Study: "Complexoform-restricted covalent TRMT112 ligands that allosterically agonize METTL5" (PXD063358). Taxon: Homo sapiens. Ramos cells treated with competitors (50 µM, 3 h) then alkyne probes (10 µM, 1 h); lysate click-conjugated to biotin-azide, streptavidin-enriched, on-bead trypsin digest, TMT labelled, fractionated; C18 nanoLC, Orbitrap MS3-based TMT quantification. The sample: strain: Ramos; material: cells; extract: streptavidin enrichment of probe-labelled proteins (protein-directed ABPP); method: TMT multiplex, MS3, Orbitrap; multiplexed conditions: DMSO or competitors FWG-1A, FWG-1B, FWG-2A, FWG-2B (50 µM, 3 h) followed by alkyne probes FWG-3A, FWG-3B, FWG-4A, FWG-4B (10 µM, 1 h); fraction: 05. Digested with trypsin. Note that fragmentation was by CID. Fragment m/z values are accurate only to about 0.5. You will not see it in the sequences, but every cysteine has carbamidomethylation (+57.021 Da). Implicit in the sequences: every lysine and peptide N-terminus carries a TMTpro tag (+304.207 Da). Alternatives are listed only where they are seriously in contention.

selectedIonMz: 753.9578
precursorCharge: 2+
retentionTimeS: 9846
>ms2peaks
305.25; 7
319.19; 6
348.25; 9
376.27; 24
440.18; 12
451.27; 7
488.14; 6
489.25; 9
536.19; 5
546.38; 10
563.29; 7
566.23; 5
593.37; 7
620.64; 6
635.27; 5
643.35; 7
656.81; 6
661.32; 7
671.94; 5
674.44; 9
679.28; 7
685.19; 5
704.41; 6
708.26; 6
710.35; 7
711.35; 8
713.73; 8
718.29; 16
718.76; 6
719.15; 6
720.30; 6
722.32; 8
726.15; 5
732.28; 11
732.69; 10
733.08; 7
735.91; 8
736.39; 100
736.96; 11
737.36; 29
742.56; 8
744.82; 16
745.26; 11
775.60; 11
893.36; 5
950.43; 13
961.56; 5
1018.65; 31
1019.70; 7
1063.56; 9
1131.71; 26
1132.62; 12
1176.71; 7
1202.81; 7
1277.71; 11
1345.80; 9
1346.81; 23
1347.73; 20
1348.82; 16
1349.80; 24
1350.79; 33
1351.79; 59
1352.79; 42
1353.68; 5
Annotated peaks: a1 = 348.25; b1 = 376.27; b2 = 489.25; b3 = 546.38; a4 = 704.41; b4 = 732.28; precursor-H2O 2+ = 744.82; y7 = 775.60; b6 = 950.43; y8 = 961.56; y9 = 1018.65; y9 M+1 = 1019.70; b7 = 1063.56; y10 = 1131.71; y10 M+1 = 1132.62; b8 = 1176.71
ID: ALGWFALLGVR (prob. 99%)
Mods: only the fixed ones
Calculated monoisotopic mass: 1505.9043 Da
Error: -2.2 ppm
Bond coverage: 7 of 10
Source protein: Peroxisomal leader peptide-processing protease (TYSND1, Q2T9J0)
Protein positions: 181-191
Protein's organism: Homo sapiens
Measured neutral mass: 1505.901 Da
Stretches of unproven order: F5-A6, G9-R11